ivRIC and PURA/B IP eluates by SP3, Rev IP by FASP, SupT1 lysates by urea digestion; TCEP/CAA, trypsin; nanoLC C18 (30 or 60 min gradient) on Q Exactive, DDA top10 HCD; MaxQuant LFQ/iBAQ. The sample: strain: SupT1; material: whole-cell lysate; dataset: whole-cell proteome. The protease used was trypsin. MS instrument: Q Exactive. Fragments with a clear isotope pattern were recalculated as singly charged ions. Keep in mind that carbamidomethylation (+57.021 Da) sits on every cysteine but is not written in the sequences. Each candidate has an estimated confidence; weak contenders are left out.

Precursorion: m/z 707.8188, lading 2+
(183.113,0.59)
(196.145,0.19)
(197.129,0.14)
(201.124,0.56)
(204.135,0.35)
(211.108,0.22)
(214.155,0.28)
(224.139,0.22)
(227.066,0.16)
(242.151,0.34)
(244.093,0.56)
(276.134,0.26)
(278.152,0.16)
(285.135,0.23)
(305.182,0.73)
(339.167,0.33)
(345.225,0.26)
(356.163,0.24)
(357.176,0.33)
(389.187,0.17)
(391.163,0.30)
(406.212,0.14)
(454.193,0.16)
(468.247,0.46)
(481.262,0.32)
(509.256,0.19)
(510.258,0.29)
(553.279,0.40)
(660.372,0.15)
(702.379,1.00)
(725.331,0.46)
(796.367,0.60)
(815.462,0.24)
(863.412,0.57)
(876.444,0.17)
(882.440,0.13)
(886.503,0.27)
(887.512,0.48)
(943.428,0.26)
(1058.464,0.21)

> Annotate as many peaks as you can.
278.152: y2
406.212: y3
553.279: y4
725.331: y6
796.367: y7
943.428: y8
1058.464: y9
357.176: b3
389.187: y3-NH3
211.108: b2-H2O
339.167: b3-H2O
454.193: b4-H2O
201.124: a2
244.093: int AGD
276.134: int FAG
391.163: int QDF

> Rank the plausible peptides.
EVQDFAGDFQMK
Confidence in the match: very high, 99%
Alternatives: none in contention

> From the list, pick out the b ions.
b3.